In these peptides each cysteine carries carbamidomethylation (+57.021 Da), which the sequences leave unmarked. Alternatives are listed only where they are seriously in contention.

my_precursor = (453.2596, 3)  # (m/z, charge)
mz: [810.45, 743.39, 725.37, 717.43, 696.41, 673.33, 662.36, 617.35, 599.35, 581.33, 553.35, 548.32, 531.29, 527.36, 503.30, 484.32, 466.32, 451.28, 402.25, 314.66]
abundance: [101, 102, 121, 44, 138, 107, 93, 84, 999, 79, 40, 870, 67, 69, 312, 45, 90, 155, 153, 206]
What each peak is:
y3 451.28
y4 548.32
y5 662.36
b4 484.32
b5 599.35
b6 696.41
b7 810.45
y4-NH3 531.29
b4-H2O 466.32
Putative peptide: RLLTDPNPYLR
Confidence: 99%
Could also be: none close
Mods: none | Formula: C61H100N18O17 | Error: +4.1 ppm | Matched intensity: 66% | Bonds covered: 5 of 10 | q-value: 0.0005

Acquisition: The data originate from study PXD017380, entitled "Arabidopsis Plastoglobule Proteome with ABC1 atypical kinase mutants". The biological source of the sample is Arabidopsis thaliana. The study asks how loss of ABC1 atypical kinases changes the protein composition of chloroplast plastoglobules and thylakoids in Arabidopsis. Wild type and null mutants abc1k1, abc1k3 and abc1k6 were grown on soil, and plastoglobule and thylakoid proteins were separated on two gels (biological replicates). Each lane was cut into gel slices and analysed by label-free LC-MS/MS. Digestion: trypsin. The spectra were recorded on Q Exactive.